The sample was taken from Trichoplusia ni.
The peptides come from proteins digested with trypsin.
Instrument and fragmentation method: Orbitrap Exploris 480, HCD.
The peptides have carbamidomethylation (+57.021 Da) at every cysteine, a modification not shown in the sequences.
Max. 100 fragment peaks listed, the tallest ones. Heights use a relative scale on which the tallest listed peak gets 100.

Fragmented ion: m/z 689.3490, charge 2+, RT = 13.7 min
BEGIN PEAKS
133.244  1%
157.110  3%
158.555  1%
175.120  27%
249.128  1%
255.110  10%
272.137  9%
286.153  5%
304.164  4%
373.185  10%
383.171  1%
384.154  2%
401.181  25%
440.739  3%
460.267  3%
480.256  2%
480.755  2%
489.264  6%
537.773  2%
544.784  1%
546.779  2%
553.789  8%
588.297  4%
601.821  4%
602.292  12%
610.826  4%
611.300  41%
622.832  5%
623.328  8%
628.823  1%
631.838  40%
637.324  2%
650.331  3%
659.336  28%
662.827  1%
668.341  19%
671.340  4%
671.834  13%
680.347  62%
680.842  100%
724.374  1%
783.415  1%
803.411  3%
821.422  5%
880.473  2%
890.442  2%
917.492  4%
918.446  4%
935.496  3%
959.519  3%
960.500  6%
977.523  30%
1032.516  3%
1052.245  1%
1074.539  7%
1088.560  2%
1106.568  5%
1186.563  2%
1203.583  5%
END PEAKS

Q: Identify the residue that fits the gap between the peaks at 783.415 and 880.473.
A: The residue matching the gap of 97.058 is proline (P), residue mass 97.053.

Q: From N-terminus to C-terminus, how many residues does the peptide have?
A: 11 residues in total.

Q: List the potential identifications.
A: DREPPPPERER (prob. 99%)

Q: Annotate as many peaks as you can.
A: y1-H2O at 157.110, y1 at 175.120, b2-NH3 at 255.110, b2 at 272.137, y2-H2O at 286.153, y2 at 304.164, a3 at 373.185, b3-H2O at 383.171, b3-NH3 at 384.154, b3 at 401.181, y7^2+ at 440.739, y3 at 460.267, y8-H2O^2+ at 480.256, y8-NH3^2+ at 480.755, y8^2+ at 489.264, b9^2+ at 537.773, y9-H2O^2+ at 544.784, y9^2+ at 553.789, b10^2+ at 602.292, y10-H2O^2+ at 622.832, y10-NH3^2+ at 623.328, y10^2+ at 631.838, prec-H2O^2+ at 680.347, prec-NH3^2+ at 680.842, y6 at 783.415, y7 at 880.473, a8 at 890.442, b8 at 918.446, y8-H2O at 959.519, y8-NH3 at 960.500, y8 at 977.523, b9 at 1074.539, y9-H2O at 1088.560, y9 at 1106.568, b10-NH3 at 1186.563, b10 at 1203.583

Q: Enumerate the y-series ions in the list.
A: y1, y2, y3, y6, y7, y8, y9 and y10.

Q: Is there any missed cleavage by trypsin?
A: Cleavage was missed after R2 and R9, for a total of 2.

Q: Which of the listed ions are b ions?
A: b2, b3, b8, b9 and b10.

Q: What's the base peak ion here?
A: m/z 680.842, ion prec-NH3^2+, the whole peptide after loss of ammonia.